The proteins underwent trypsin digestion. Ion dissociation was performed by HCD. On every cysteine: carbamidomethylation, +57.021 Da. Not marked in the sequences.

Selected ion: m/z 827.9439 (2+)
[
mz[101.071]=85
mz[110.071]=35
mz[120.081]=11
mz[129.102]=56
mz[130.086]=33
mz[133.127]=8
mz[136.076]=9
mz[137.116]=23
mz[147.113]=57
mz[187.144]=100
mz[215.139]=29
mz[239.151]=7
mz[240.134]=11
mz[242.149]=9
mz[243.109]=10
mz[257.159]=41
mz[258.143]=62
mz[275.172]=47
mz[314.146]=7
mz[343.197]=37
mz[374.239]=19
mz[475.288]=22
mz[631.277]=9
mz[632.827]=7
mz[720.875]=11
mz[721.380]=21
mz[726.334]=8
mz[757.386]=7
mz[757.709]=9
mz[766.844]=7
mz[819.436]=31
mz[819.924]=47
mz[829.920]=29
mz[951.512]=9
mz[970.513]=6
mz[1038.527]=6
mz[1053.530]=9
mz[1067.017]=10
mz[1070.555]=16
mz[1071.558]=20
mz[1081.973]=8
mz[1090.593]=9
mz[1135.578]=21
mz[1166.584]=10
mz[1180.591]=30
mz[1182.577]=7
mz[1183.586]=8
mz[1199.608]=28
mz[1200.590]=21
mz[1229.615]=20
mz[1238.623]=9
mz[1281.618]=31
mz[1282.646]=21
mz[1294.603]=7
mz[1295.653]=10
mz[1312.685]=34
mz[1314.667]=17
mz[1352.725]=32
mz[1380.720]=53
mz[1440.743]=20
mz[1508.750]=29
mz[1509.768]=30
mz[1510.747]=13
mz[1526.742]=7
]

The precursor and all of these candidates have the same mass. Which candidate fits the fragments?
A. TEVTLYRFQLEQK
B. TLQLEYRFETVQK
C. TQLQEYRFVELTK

It is B, TLQLEYRFETVQK.

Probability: 99%
What each peak is:
y1: 147.113
y2: 275.172
y3: 374.239
y4: 475.288
y8: 1070.555
y9: 1199.608
y10: 1312.685
y11: 1440.743
y11(2+): 720.875
b2: 215.139
b3: 343.197
b9: 1180.591
b11: 1380.720
b12: 1508.750
y1-18: 129.102
y1-17: 130.086
y2-18: 257.159
y2-17: 258.143
y8-17: 1053.530
y9-17: 1182.577
y10-17: 1295.653
a2: 187.144
a11: 1352.725
p-17(2+): 819.436
LQ internal: 242.149
imm Q: 101.071
imm F: 120.081
imm Y: 136.076
y8 M+1: 1071.558
y9-17 M+1: 1183.586